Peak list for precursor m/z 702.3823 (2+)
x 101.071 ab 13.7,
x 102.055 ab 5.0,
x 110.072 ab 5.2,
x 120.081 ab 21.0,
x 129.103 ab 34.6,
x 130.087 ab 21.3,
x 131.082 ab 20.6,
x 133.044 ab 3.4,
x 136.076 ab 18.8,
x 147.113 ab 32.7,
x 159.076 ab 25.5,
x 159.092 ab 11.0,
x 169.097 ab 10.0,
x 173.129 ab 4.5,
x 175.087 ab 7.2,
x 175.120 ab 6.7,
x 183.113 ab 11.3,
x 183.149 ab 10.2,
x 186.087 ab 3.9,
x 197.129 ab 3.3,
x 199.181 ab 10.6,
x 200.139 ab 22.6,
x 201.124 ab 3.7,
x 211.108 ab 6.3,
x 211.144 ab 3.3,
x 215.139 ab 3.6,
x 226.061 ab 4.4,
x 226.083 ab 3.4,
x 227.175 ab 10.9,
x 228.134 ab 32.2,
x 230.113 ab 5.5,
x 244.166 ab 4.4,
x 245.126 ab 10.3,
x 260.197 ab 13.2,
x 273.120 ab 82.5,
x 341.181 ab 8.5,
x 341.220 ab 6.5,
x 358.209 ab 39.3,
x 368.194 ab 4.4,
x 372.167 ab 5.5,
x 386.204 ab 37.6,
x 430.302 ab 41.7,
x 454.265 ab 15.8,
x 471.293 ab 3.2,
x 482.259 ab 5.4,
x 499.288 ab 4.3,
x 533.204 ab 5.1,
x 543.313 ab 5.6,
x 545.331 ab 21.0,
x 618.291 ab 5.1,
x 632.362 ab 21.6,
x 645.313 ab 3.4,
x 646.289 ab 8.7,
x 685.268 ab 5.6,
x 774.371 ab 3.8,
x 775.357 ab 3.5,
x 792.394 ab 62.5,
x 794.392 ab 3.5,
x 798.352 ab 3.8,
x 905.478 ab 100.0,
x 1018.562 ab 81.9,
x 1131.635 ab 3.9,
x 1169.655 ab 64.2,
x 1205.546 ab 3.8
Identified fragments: 147.113 y1+ +K; 260.197 y2+ +I; 430.302 y4+ +GL; 545.331 y5+ +N(deam); 632.362 y6+ +S; 792.394 y7+ +C(cam); 905.478 y8+ +L; 1018.562 y9+ +L; 1131.635 y10+ +I; 159.076 b2+ +SA; 273.120 b3+ +N; 386.204 b4+ +I; 499.288 b5+ +L; 129.103 y1-H2O+; 130.087 y1-NH3+; 368.194 b4-H2O+; 482.259 b5-NH3+; 131.082 a2+; 245.126 a3+; 358.209 a4+; 471.293 a5+; 186.087 int(AN); 199.181 int(IL-CO); 200.139 int(NI-CO); 227.175 int(IL); 228.134 int(NI); 341.220 int(NIL); 133.044 imm(C(cam))
Proposed peptide: SANILLC(cam)SN(deam)GLIK, probability 99%
Mods: carbamidomethylation on C7 and deamidation on N9
Formula: C60H106N16O20S
Monoisotopic mass: 1402.7490 Da
Precursor error: +0.7 ppm
Explained intensity: 71%
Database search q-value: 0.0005
Measured neutral mass: 1402.750 Da
Order taken from the database: S1-A2, G10-L11

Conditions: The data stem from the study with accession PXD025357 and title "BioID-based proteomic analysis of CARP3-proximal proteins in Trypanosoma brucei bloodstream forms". Origin (species): Trypanosoma brucei. Sample details: material: cells; time: bloodstream form. Enzymatic digestion was performed using trypsin. Which instrument? Q Exactive. Multiply charged fragments may be listed at their singly charged m/z, since the data were charge-deconvoluted.